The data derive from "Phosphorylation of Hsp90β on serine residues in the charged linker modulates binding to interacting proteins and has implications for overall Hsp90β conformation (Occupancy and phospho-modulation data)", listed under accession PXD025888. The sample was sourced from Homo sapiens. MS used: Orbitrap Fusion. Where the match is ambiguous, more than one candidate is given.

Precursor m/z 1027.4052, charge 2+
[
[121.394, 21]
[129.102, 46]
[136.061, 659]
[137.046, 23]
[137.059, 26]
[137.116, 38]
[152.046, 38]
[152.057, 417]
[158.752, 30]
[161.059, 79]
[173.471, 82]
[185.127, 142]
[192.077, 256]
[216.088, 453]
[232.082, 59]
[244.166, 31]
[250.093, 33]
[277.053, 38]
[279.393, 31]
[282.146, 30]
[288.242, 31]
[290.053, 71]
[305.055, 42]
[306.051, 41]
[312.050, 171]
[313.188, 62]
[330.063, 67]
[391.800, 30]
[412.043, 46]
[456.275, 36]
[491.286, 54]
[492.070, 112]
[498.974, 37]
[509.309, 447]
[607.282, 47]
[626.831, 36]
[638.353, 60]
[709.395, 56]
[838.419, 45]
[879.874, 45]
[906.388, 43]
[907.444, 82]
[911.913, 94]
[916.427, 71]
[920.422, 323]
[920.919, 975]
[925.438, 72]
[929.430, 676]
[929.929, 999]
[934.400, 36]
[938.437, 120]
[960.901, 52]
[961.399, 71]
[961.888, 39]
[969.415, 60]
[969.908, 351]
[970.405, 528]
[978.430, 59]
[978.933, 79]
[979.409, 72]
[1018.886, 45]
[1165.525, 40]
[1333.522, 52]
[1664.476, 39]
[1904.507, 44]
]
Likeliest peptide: no reliable match
Observed mass: 2052.796 Da